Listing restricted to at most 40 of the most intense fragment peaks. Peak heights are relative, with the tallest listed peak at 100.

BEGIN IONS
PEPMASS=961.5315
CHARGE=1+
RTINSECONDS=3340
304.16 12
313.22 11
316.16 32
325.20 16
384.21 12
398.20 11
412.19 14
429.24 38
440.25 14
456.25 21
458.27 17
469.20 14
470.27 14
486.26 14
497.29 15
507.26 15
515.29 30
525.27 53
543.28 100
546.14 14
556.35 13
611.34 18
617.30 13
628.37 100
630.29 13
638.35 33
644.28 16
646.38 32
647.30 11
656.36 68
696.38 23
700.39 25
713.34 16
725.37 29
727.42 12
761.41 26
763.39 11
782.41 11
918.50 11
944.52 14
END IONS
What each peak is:
316.16 b3
429.24 b4
458.27 y5-H2O
486.26 b5
515.29 y6-H2O
525.27 b6-H2O
543.28 b6
628.37 y7-H2O
638.35 b7-H2O
646.38 y7
656.36 b7
725.37 b8-H2O
761.41 y8
Peptide call: SLDLGGISTV - fairly confident, 95%
Formula: C41H72N10O16 | Mass error: +11.9 ppm | Share of listed intensity explained: 59% | Source protein: Vitamin D 25-hydroxylase (CYP2R1, Q6VVX0) | Measured neutral mass: 960.524 Da | Residues the ladder does not order: S1-L2, S8-V10

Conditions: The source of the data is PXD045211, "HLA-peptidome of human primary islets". The specimen is from Homo sapiens. Conditions of this sample: material: pancreatic islets; clinical group: non-diabetic donor; treatment: none (untreated); extract: HLA class I-bound peptides (W6/32 immunoprecipitation). The samples were not digested with a protease. Instrument used: timsTOF SCP.